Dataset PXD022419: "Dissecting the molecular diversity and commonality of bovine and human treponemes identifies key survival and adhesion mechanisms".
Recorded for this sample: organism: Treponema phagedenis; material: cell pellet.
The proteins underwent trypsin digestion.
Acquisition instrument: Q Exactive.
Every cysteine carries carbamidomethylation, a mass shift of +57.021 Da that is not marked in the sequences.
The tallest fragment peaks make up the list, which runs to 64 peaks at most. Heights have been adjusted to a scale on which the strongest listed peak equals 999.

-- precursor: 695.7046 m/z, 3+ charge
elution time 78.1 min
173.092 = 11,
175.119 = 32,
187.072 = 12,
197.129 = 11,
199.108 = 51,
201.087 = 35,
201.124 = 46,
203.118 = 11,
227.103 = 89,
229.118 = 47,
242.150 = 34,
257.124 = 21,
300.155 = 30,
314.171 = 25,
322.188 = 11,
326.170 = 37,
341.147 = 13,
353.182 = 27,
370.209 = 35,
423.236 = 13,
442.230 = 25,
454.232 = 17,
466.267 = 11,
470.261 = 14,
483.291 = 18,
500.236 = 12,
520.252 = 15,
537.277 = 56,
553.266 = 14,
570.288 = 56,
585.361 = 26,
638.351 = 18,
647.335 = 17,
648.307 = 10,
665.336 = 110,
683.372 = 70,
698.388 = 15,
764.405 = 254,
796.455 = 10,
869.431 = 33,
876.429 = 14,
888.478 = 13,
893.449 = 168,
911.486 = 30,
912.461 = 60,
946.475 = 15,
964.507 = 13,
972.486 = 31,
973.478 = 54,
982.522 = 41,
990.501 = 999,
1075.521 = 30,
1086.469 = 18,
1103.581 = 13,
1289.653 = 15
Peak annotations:
mz,ion
175.119,y1
322.188,y2
423.236,y3
537.277,y4
665.336,y5
764.405,y6
893.449,y7
990.501,y8
1103.581,y9
1289.653,y11
201.087,b2
314.171,b3
442.230,b4
570.288,b5
683.372,b6
796.455,b7
911.486,b8
982.522,b9
203.118,y3-H2O^2+
520.252,y4-NH3
648.307,y5-NH3
876.429,y7-NH3
972.486,y8-H2O
973.478,y8-NH3
553.266,b5-NH3
964.507,b9-H2O
173.092,a2
187.072,int DA
199.108,int PE-CO
201.124,int ID-CO
227.103,int PE
229.118,int ID
242.150,int LQ
257.124,int QQ
300.155,int IDA
326.170,int PEV
370.209,int LQQ
454.232,int PEVQ
470.261,int QIID
483.291,int LQQI
Possible peptides:
1. AELQQIIDALPEVQNTFR	0.99
Elemental formula: C92H149N25O30; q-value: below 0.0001; Source protein: Uncharacterized protein (FUT82_04485, A0A0B7GW31); Position in protein: 148-165; Order taken from the database: A1-E2